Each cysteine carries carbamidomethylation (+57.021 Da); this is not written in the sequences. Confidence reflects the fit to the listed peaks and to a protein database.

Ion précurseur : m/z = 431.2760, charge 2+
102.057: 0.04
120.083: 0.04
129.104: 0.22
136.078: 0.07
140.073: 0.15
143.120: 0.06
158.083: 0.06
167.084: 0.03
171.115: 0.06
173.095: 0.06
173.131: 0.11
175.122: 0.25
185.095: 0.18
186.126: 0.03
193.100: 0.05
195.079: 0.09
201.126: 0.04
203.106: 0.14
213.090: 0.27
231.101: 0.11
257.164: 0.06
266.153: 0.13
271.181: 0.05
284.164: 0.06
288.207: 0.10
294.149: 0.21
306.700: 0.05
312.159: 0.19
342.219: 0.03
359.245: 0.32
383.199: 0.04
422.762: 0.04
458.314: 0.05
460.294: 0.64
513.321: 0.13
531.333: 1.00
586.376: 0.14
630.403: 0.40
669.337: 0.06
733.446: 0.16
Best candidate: KFQVIAR - 0.95
Modified residues: none; Formula: C40H68N12O9; Theoretical neutral mass: 860.5232 Da; Explained intensity: 18%; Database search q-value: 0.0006; Order taken from the database: I5-A6
Matched peaks: 175.122 y1, 359.245 y3, 458.314 y4, 586.376 y5, 733.446 y6, 342.219 y3-NH3, 422.762 precursor-NH3++, 120.083 imm(F)

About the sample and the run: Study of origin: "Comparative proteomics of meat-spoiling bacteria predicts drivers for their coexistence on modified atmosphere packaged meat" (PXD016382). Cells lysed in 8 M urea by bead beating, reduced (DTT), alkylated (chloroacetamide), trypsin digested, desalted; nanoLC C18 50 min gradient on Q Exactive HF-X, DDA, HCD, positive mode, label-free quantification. The digesting enzyme was trypsin. Mass spectrometer: Q Exactive HF-X. Fragmentation method: HCD.